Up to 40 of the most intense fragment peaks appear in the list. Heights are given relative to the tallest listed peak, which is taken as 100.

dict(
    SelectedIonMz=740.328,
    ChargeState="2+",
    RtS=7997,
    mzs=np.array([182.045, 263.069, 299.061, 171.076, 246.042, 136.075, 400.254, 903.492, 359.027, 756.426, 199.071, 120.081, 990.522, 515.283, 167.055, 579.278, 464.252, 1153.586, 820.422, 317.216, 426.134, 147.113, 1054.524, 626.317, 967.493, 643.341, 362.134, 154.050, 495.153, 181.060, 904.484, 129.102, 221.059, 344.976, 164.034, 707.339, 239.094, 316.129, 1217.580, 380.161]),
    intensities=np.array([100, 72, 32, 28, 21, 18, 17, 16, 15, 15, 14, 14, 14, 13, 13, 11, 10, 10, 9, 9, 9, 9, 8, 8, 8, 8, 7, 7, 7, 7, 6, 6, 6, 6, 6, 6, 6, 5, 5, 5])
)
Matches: {"DM(+15.99)YSFLQDM(+15.99)GLK": "99%"}
Formula: C64H98N14O22S2; Intensity explained: 54%; Backbone bonds with an ion: 9 of 11; Source protein: Alpha-2-macroglobulin (A2M, Q7SIH1); Neutral mass: 1478.641 Da
Identified fragments: imm. F = 120.081, y1-H2O = 129.102, imm. Y = 136.075, y1 = 147.113, b2-CH4SO = 199.071, b2 = 263.069, y3 = 317.216, b3-CH4SO = 362.134, y4-CH4SO = 400.254, b3 = 426.134, y4 = 464.252, b4-H2O = 495.153, y5-CH4SO = 515.283, y5 = 579.278, y6-CH4SO = 643.341, y6 = 707.339, y7-CH4SO = 756.426, y7 = 820.422, y8-CH4SO = 903.492, y8 = 967.493, y9-CH4SO = 990.522, y9 = 1054.524, y10-CH4SO = 1153.586, y10 = 1217.580

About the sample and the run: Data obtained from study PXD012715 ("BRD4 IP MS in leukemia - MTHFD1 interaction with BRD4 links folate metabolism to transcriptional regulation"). The origin of the sample is Homo sapiens. Digestion enzyme: trypsin. Spectra from Q Exactive, fragmentation method HCD.